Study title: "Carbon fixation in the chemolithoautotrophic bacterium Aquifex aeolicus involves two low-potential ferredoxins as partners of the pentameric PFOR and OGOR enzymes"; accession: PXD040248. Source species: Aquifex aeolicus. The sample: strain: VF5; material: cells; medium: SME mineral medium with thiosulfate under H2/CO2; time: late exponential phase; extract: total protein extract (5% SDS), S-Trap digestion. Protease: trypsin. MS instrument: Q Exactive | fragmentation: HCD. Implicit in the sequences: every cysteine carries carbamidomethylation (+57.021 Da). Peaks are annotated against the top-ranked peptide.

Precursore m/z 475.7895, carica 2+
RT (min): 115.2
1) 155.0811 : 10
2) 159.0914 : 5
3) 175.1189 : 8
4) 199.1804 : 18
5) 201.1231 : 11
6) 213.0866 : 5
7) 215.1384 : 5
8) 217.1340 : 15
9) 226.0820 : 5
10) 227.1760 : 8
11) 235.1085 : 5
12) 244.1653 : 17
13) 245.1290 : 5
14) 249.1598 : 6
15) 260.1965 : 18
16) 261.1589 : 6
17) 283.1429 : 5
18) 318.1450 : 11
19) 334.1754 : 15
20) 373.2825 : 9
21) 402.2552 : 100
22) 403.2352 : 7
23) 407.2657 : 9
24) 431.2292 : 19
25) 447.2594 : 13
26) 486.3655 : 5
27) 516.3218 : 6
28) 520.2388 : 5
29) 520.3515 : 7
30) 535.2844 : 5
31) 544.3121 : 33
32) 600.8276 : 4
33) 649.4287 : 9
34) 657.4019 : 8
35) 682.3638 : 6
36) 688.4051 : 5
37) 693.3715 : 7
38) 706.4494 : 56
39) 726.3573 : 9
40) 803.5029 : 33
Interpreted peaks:
y7^2	402.2552
y6	706.4494
int(PGYIL)	544.3121
y7	803.5029
int(PGYI)	431.2292
y2	260.1965
int(IL-CO)	199.1804
a2	217.1340
int(GYI)	334.1754
int(GYIL)	447.2594
int(PGY)	318.1450
int(PG)	155.0811
y5	649.4287
y3	373.2825
int(IL)	227.1760
int(PGYILI)	657.4019
b2	245.1290
y4	486.3655
Proposed peptides:
1. FPGYILIK (99%)
Precursor error: +0.8 ppm
Explained intensity: 72%
From protein: Transcription termination/antitermination protein NusG (nusG, O67757)
Protein positions: 135-142
Measured neutral mass: 949.564 Da
Specificity: one end was not made by the enzyme